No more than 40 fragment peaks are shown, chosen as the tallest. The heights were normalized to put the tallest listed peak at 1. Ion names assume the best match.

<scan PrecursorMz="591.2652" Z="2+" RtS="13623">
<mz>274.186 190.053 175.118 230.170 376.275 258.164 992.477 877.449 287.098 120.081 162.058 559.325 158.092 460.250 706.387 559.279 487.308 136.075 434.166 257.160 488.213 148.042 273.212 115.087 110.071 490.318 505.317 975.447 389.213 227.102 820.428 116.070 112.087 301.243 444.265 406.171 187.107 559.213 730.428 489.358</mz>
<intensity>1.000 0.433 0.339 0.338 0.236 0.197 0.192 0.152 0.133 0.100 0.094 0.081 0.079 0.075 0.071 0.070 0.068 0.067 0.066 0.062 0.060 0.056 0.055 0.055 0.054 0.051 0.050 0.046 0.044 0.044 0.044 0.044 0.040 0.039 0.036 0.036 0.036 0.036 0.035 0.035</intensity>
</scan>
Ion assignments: y1 175.12 | y2 274.19 | y3 389.21 | y4 460.25 | y6 706.39 | y7 820.43 | y8 877.45 | y9 992.48 | b1 190.05 | y1-17 158.09 | y2-17 257.16 | y9-17 975.45 | b5-64 559.21 | a1 162.06 | internal-DGN 287.10 | internal-DGNF 434.17 | immonium R-17 112.09 | immonium F 120.08
Ranked matches:
1. (+42.01)-M(+15.99)DGNFVADVR | 0.99
Modifications: acetylation on the N-terminus and oxidation on M1
Chemical formula: C49H76N14O18S
Calculated mass: 1180.5183 Da
Intensity explained: 63%
Organism: Chlamydomonas reinhardtii
Measured neutral mass: 1180.516 Da
Order taken from the database: F5-V6

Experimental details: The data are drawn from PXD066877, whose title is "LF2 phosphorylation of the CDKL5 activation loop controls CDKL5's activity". Organism(s): Chlamydomonas reinhardtii. Enzyme: trypsin. MS/MS fragmentation: HCD.